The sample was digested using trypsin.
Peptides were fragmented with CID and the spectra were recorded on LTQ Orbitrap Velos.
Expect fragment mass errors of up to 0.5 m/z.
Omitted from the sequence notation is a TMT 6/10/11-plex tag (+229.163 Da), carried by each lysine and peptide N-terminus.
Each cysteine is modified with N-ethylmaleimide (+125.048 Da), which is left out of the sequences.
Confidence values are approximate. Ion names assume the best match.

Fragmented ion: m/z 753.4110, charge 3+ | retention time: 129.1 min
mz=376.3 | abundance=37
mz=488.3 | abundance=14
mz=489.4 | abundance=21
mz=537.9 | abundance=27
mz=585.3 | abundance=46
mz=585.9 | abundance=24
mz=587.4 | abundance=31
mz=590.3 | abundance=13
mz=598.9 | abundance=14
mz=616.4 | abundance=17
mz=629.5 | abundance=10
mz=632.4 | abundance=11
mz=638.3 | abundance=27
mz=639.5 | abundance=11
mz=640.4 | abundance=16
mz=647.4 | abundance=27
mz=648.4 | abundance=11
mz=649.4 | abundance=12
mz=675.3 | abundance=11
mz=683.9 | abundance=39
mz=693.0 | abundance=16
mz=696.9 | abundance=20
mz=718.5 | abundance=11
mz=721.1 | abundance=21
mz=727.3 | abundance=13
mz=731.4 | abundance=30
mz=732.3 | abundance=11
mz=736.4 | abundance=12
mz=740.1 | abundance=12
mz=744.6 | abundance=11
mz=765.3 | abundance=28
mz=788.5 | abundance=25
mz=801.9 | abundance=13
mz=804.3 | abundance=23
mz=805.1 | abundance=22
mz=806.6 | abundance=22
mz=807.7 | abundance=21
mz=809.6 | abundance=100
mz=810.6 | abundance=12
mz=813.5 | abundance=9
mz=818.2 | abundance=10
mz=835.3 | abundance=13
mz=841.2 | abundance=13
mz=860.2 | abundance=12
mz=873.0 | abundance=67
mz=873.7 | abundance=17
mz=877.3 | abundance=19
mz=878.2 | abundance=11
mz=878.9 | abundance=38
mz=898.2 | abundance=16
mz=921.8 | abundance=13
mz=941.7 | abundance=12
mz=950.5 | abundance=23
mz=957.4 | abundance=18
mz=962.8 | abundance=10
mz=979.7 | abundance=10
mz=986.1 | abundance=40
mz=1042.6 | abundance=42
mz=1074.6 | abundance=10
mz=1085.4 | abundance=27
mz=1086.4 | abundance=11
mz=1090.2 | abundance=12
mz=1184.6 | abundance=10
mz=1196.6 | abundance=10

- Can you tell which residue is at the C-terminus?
  R (arginine).

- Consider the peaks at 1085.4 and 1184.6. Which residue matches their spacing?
  Delta = 99.2; match: valine (V) (residue mass 99.1).

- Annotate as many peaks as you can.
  {"488.3": "y4+", "616.4": "y5+", "957.4": "y7+", "1085.4": "y8+", "1184.6": "y9+", "721.1": "y11++", "632.4": "b4+", "731.4": "b5+", "1074.6": "b8+", "537.9": "b8++", "587.4": "b9++", "765.3": "b11++", "950.5": "b14++", "986.1": "b15++", "1042.6": "b16++", "732.3": "b5+ iso1", "1086.4": "y8+ iso1"}

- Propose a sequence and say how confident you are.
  {"MLSAVSQQVQCIQEALR": "90%"}

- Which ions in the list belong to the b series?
  b4, b5, b8, b9, b11, b14, b15 and b16.